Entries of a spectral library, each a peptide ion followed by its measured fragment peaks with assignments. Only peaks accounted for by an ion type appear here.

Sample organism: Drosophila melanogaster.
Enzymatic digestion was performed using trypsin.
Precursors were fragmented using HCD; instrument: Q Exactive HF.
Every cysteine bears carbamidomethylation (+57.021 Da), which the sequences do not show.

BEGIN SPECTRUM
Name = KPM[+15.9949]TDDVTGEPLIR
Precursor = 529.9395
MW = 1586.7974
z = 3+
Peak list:
141.066(6.0) internal TG-H2O,
158.093(5.0) y_1-NH3,
159.076(14.2) internal TG,
175.119(30.5) y_1,
183.150(7.3) internal PL-CO,
187.071(9.1) internal GE,
189.087(2.7) internal TD-CO,
199.180(10.7) internal LI-CO,
201.123(3.1) internal VT,
211.144(7.9) internal PL,
217.081(3.1) internal TD,
226.155(4.8) b_2,
227.175(3.0) internal LI,
249.673(25.1) y_4++,
271.177(5.1) y_2-NH3,
288.118(6.2) internal TGE,
288.203(11.9) y_2,
324.228(2.8) internal PLI,
401.287(9.4) y_3,
443.702(3.0) b_8-H2O++,
461.171(2.9) internal PM[+15.9949]TD,
481.312(8.4) y_4-NH3,
498.339(100.0) y_4,
576.198(7.6) internal PM[+15.9949]TDD,
589.261(2.8) b_5,
627.381(9.5) y_5,
640.293(9.9) b_6-CH4SO,
684.404(49.4) y_6,
704.291(46.8) b_6,
739.363(20.9) b_7-CH4SO,
785.457(24.1) y_7,
803.358(19.6) b_7,
961.426(2.7) b_9
END SPECTRUM
Match probability: 99%